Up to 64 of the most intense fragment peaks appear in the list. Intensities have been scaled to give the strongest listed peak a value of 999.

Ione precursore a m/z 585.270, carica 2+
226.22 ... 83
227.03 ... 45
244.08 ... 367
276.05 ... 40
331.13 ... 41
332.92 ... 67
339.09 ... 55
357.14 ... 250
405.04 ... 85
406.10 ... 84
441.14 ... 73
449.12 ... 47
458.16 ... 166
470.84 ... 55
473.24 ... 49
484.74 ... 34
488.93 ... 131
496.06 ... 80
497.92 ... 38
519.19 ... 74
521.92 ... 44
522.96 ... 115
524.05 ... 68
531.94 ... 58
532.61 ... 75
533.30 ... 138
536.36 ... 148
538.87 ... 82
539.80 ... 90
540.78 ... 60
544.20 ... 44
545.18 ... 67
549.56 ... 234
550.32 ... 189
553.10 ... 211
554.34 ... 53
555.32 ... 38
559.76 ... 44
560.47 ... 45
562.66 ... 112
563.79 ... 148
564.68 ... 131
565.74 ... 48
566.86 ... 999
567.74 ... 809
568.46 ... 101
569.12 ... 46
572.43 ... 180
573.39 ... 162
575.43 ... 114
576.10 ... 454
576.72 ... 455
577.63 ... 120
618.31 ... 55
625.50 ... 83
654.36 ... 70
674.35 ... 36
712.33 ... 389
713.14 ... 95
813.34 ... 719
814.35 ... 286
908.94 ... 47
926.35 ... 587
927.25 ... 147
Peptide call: DQLTSEYGEK (0.99)
Modifications: none; Theoretical neutral mass: 1168.5248 Da; Bonds covered: 6 of 9; Observed mass: 1168.525 Da; Stretches of unproven order: D1-Q2, Y7-G8, E9-K10
Matched peaks:
276.05	y2 +EK
712.33	y6
813.34	y7 +T
926.35	y8 +L
244.08	b2 +DQ
357.14	b3 +L
458.16	b4 +T
545.18	b5 +S
674.35	b6 +E
339.09	b3-H2O
441.14	b4-NH3
576.72	precursor-H2O^2+
713.14	y6 M+1
814.35	y7 M+1
927.25	y8 M+1

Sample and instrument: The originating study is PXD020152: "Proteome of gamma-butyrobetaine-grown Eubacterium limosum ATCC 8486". Sample organism: Eubacterium limosum. Proteome of Eubacterium limosum grown on gamma-butyrobetaine to identify enzymes for its demethylation. Four biological replicate cultures were analyzed; comparison to lactate-grown cells comes from earlier datasets. Sample details: strain: ATCC 8486; genome: CP019962.1; material: cells; treatment: gamma-butyrobetaine as growth substrate; dose: 50 mM; medium: defined anaerobic low salt medium. Proteins were cut into peptides with trypsin. Spectra were acquired on Orbitrap Fusion. The fragment scans are low resolution (about ±0.5 m/z).